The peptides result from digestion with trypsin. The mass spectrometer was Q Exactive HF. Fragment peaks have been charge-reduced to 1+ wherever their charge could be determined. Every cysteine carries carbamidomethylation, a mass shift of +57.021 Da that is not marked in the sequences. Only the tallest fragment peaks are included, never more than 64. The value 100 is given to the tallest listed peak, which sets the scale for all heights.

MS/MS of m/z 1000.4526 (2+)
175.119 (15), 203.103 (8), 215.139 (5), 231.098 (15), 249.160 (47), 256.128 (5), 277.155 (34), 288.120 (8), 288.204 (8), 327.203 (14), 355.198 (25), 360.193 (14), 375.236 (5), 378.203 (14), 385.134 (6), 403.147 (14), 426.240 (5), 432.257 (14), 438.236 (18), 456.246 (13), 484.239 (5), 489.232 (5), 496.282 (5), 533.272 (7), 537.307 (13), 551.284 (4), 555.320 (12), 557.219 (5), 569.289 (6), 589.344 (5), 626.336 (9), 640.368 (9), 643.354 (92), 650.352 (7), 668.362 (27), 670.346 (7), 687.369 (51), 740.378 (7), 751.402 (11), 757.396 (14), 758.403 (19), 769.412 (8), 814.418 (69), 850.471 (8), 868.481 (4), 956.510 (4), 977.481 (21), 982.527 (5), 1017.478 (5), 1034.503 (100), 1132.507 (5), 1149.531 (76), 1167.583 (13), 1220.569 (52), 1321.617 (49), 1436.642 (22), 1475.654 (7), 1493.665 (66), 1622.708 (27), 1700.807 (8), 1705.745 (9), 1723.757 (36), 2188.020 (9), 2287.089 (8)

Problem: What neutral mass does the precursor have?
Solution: 1998.891 Da, where the mass equals 2 times (m/z − 1.00728).

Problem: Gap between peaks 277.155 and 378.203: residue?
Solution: The spacing of 101.048 matches threonine (T), whose residue mass is 101.048.

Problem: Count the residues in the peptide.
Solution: Residue count: 19.

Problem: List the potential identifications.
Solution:
1) YLTEGDTADGYGNPNGSLR, probability 99%

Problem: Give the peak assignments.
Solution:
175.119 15 y1
203.103 8 TE-CO internal
215.139 5 LT internal
231.098 15 TE internal
249.160 47 a2
256.128 5 ?
277.155 34 b2
288.120 8 TEG internal
288.204 8 y2
327.203 14 ?
355.198 25 ?
360.193 14 b3-H2O
375.236 5 y3
378.203 14 b3
385.134 6 ?
403.147 14 TEGD internal
426.240 5 ?
432.257 14 y4
438.236 18 ?
456.246 13 ?
484.239 5 ?
489.232 5 b4-H2O
496.282 5 ?
533.272 7 ?
537.307 13 ?
551.284 4 ?
555.320 12 ?
557.219 5 ?
569.289 6 ?
589.344 5 ?
626.336 9 ?
640.368 9 ?
643.354 92 y6
650.352 7 ?
668.362 27 ?
670.346 7 ?
687.369 51 ?
740.378 7 ?
751.402 11 ?
757.396 14 y7
758.403 19 ?
769.412 8 ?
814.418 69 y8
850.471 8 ?
868.481 4 ?
956.510 4 ?
977.481 21 y9
982.527 5 ?
1017.478 5 y10-NH3
1034.503 100 y10
1132.507 5 y11-NH3
1149.531 76 y11
1167.583 13 ?
1220.569 52 y12
1321.617 49 y13
1436.642 22 y14
1475.654 7 y15-H2O
1493.665 66 y15
1622.708 27 y16
1700.807 8 ?
1705.745 9 y17-H2O
1723.757 36 y17
2188.020 9 ?
2287.089 8 ?

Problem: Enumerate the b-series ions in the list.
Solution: b2 and b3.

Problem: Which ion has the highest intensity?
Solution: m/z 1034.503 is due to y10, that is, the last 10 residues (GYGNPNGSLR), charge 1+.

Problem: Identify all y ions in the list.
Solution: y1, y2, y3, y4, y6, y7, y8, y9, y10, y11, y12, y13, y14, y15, y16 and y17.